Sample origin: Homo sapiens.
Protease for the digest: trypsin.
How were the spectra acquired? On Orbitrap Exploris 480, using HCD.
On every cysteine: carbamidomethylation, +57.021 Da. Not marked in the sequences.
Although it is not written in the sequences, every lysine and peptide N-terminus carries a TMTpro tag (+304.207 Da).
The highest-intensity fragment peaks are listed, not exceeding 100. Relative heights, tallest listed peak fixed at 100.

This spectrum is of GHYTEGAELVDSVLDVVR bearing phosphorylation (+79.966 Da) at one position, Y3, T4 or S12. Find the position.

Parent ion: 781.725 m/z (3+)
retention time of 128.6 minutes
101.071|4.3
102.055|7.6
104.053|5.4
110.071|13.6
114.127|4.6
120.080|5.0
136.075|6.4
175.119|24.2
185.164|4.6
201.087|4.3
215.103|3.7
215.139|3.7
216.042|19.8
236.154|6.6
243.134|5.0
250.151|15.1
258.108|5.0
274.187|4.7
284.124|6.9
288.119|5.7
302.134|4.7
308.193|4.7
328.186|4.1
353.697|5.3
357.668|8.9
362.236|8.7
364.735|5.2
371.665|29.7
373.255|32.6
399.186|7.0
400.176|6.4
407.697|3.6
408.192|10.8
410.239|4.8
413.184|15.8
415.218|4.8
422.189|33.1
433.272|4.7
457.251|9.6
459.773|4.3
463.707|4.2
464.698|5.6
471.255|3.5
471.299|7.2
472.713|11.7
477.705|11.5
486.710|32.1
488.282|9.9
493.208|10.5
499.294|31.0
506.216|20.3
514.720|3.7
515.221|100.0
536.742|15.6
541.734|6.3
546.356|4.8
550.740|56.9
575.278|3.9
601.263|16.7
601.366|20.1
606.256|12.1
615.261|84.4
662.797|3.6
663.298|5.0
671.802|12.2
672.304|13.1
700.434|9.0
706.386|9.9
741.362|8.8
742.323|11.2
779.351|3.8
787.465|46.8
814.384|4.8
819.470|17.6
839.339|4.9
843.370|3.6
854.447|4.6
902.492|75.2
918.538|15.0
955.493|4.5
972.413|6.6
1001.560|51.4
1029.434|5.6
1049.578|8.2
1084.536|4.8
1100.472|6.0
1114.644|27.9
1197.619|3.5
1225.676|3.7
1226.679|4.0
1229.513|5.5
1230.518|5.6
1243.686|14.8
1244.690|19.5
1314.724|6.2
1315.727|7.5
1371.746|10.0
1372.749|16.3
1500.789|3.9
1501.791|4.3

The modification resides on Y3; written in full, GHY(+79.97)TEGAELVDSVLDVVR. Compatible with b_3²⁺ at 371.665 and b_3 at 742.323: Y3. Not compatible: T4. Checked against b_6²⁺ at 515.221, b_8²⁺ at 615.261 and y_8 at 902.492: Y3 fits, no fit for S12.

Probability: 0.99
Fragment assignments: 515.221: b_6²⁺; 615.261: b_8²⁺; 902.492: y_8; 550.740: b_7²⁺; 1001.560: y_9; 787.465: y_7; 422.189: b_4²⁺; 373.255: y_3; 486.710: b_5²⁺; 499.294: b_2; 371.665: b_3²⁺; 1114.644: y_10; 175.119: y_1; 506.216: b_6-H2O²⁺; 601.366: y_5; 216.042: Y(ph) immonium; 1244.690: y_11 iso1; 1372.749: y_13 iso1; 413.184: b_4-H2O²⁺; 250.151: b_2²⁺; 1243.686: y_11; 110.071: H immonium; 672.304: b_9²⁺ iso1; 671.802: b_9²⁺; 606.256: b_8-H2O²⁺; 477.705: b_5-H2O²⁺; 742.323: b_3; 1371.746: y_13; 488.282: y_4; 700.434: y_6; 362.236: b_1; 102.055: E immonium; 1315.727: y_12 iso1; 471.299: a_2; 284.124: internal VDS-H2O; 972.413: b_5; 136.075: Y immonium; 541.734: b_7-H2O²⁺; 1314.724: y_12; 1100.472: b_7; 288.119: internal TEG; 1029.434: b_6; 1230.518: b_8 iso1; 1229.513: b_8; 258.108: internal EGA; 663.298: b_9-H2O²⁺ iso1; 243.134: internal EL; 415.218: internal LVDS; 302.134: internal VDS; 274.187: y_2; 1501.791: y_14 iso1; 201.087: internal AE; 328.186: internal LVD; 1226.679: y_11-H2O iso1; 1500.789: y_14; 215.139: internal EL-CO; 1225.676: y_11-H2O; 215.103: internal VD; 843.370: b_4; 662.797: b_9-H2O²⁺; 471.255: y_4-NH3